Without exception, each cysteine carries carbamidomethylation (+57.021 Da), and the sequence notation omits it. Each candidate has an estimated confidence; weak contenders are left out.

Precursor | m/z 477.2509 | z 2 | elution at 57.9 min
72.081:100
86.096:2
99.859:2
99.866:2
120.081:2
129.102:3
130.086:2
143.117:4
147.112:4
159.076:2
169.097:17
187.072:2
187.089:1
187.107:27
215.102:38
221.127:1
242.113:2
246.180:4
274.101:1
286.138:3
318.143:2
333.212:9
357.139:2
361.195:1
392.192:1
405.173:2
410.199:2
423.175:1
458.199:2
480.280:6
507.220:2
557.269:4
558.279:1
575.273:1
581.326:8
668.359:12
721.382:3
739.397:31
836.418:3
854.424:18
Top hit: VDASTFSVK
ID confidence: firm
PTMs: none
Theoretical neutral mass: 952.4866 Da
Share of listed intensity explained: 84%
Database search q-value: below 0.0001
Source protein: Large ribosomal subunit protein uL1 (rplA, A0ABM5M3P5)
Observed mass: 952.487 Da
Order not fixed by the main ion series: none
Fragment matches:
immonium V	72.08
b2	215.10
y7	739.40
a2	187.11
y8	854.42
y6	668.36
y3	333.21
y5	581.33
y4	480.28
y1	147.11
y2	246.18
y7-H2O	721.38
y1-H2O	129.10
b3	286.14
y8-H2O	836.42
immonium F	120.08
y1-NH3	130.09
internal AS	159.08
internal DA	187.07
y7-H2O^2	361.20
internal DAS	274.10

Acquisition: The sample material stems from Bacillus atrophaeus ATCC 9372. Experimental condition: strain: ATCC 9372; material: spores; extract: SDS-PAGE single band, trypsin digest. The sample was digested using trypsin. Recorded on Q Exactive HF.